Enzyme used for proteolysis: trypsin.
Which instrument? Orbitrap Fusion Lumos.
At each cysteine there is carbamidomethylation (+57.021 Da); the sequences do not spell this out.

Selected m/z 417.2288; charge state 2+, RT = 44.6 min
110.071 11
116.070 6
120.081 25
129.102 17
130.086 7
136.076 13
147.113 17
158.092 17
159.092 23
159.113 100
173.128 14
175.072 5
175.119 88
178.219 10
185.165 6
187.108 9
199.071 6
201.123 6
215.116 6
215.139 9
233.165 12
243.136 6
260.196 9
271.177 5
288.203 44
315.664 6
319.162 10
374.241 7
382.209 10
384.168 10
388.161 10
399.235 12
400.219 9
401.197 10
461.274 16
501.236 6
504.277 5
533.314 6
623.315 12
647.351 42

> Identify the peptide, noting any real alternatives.
SVWSNLK (prob. 0.98)

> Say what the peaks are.
- y1-18, 129.102
- y1-17, 130.086
- y1, 147.113
- W immonium, 159.092
- a2, 159.113
- b2, 187.108
- y2, 260.196
- y5-17^2, 315.664
- y3, 374.241
- internal-WSN, 388.161
- y4, 461.274
- y5, 647.351

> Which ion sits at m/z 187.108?
At m/z 187.108 the ion is b2, which denotes the first 2 residues (SV), charge 1+.